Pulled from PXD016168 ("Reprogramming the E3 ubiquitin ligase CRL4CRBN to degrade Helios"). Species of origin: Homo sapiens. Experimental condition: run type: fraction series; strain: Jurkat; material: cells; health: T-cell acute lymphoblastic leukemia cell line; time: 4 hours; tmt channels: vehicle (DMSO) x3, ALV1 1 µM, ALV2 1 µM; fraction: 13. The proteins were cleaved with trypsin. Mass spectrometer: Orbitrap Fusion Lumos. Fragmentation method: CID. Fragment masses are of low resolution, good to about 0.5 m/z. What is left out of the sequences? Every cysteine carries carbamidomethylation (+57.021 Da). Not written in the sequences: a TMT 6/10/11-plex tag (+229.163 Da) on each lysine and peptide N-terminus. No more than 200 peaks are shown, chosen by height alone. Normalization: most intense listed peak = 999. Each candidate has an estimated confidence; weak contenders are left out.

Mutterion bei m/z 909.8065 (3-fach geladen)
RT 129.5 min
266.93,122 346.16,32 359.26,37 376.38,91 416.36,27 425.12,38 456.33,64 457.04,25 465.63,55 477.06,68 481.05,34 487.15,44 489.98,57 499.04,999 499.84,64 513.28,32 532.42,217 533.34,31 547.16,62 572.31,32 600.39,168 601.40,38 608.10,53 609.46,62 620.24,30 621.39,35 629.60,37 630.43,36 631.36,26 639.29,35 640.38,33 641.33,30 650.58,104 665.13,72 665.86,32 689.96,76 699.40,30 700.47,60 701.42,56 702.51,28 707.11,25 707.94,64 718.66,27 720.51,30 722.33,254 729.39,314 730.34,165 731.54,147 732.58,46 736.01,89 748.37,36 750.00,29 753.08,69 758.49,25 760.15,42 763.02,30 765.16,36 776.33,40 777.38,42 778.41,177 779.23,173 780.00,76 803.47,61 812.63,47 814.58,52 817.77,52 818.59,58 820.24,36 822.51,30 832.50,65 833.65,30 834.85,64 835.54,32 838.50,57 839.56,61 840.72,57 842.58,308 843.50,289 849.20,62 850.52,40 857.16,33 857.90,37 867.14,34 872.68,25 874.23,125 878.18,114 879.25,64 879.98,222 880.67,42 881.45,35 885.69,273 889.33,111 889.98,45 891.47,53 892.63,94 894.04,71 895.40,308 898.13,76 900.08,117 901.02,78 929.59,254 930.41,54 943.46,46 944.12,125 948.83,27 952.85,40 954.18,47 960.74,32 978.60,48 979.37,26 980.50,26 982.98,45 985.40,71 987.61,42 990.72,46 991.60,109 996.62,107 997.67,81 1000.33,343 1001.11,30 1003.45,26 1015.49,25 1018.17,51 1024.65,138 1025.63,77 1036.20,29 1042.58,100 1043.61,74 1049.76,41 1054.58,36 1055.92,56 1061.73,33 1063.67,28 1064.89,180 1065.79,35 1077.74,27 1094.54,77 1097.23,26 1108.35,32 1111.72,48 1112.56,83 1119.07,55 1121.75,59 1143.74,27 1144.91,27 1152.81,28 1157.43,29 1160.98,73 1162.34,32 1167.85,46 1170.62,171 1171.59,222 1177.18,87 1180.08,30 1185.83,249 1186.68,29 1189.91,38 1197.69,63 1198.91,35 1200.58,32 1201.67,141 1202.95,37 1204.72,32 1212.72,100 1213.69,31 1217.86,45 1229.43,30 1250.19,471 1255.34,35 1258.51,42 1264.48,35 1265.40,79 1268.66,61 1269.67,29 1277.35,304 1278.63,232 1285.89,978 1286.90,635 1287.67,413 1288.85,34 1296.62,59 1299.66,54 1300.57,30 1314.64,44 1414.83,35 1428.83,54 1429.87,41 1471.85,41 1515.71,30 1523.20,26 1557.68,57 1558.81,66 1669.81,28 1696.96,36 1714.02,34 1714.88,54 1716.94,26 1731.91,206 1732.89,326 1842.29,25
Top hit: PCLELSLQSGNSTDFTTDRK - confident, 99%
Elemental formula: C110[13C]8H193N29[15N]2O40S | Explained intensity: 28% | Species: Homo sapiens | Order not fixed by the main ion series: P1-L3, G10-N11, F15-D18
Matched peaks: y2++ = 266.93, y1 = 376.38, y6++ = 499.04, y2 = 532.42, y2 isotope = 533.34, b3 = 600.39, b3 isotope = 601.40, y9++ = 650.58, b4 = 729.39, b4 isotope = 730.34, y11++ = 736.01, b5 = 842.58, y14++ = 900.08, b6 = 929.59, b6 isotope = 930.41, y6-H2O = 978.60, y6 = 996.62, y6 isotope = 997.67, y16++ = 1000.33, b7-H2O = 1024.65, b7-H2O isotope = 1025.63, b7 = 1042.58, b7 isotope = 1043.61, y17++ = 1064.89, y7 = 1111.72, b8 = 1170.62, y8 = 1212.72, y8 isotope = 1213.69, y9 = 1299.66, y9 isotope = 1300.57, b11 = 1428.83, b11 isotope = 1429.87, b14 = 1731.91